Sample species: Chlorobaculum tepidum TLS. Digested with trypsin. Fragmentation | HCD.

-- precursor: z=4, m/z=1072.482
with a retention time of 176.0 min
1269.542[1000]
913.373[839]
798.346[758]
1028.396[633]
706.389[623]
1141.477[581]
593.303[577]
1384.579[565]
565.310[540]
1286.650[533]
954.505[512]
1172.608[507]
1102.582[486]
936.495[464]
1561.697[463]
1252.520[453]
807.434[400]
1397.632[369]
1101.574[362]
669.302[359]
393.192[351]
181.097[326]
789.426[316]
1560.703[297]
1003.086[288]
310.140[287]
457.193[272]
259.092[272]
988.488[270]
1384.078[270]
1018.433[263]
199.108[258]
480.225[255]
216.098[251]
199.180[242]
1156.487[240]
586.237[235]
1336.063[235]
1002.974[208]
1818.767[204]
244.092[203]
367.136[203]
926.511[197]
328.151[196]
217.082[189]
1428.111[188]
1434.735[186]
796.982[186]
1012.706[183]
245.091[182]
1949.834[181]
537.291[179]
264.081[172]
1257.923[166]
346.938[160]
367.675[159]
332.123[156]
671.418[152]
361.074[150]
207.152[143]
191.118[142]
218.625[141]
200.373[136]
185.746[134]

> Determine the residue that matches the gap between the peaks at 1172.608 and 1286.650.
Observed 114.042, residue mass 114.043, matched to asparagine (N).

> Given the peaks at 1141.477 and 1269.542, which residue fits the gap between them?
A difference of 128.065 is observed; it matches glutamine (Q), residue mass 128.059.

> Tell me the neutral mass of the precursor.
The calculation (m/z − 1.00728) × 4 returns 4285.899 Da.

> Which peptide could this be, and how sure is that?
- IINDHITFFANFSPTEEEFSEEEYKQLDDEFESMR (prob. 99%)

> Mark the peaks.
1269.542 y10 | 913.373 y7 | 798.346 y6 | 1028.396 y8 | 706.389 b6 | 1141.477 y9 | 593.303 b5 | 1384.579 y22++ M+1 | 565.310 a5 | 1286.650 b11 | 954.505 b8 | 1172.608 b10 | 1102.582 b9 M+1 | 936.495 b8-H2O | 1561.697 y12 M+1 | 1252.520 y10-NH3 | 807.434 b7 | 1397.632 y11 | 1101.574 b9 | 669.302 y5 | 393.192 y3 | 181.097 PT-H2O internal | 789.426 b7-H2O | 1560.703 y12 | 310.140 PTE-H2O internal | 457.193 y7++ | 259.092 EE internal | 1384.078 y22++ | 199.108 PT internal | 480.225 FFAN internal | 199.180 a2 | 586.237 PTEEE internal | 1818.767 y14 | 367.136 NDH internal | 926.511 a8 | 328.151 PTE internal | 217.082 SE internal

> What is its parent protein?
DNA-directed RNA polymerase subunit alpha (rpoA, Q8KAJ8), residues 219 to 253.